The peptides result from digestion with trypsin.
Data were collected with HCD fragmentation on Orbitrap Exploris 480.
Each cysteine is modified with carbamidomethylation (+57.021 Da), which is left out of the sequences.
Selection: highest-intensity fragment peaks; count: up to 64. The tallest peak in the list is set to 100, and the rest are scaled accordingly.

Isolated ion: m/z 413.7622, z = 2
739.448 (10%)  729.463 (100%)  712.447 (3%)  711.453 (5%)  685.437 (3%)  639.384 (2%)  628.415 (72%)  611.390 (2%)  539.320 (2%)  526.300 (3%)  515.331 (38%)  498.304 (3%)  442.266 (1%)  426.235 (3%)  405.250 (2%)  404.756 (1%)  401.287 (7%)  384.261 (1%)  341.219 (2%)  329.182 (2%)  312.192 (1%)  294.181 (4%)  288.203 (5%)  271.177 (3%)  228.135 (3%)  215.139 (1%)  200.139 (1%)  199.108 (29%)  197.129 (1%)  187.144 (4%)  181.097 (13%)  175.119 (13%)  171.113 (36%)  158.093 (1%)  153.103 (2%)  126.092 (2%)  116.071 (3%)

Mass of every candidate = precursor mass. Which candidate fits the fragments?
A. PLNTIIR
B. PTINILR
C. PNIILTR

B
How many b and y ions does each candidate match? 6 for A, 10 for B and 2 for C.

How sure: very strong
Annotation: y6 at 729.463, y5 at 628.415, y4 at 515.331, a2 at 171.113, b2 at 199.108, b2-H2O at 181.097, y1 at 175.119, y3 at 401.287, y6-H2O at 711.453, y2 at 288.203, b3-H2O at 294.181, internal TI-CO at 187.144, internal IN at 228.135, y2-NH3 at 271.177, y4-NH3 at 498.304, b4 at 426.235, internal INI at 341.219, internal TIN at 329.182, p-NH3^2 at 405.250, b5 at 539.320, y5-NH3 at 611.390, internal TINI at 442.266, internal TI-H2O at 197.129, b3 at 312.192, internal TI at 215.139, p-H2O^2 at 404.756, y1-NH3 at 158.093, y3-NH3 at 384.261, internal IN-CO at 200.139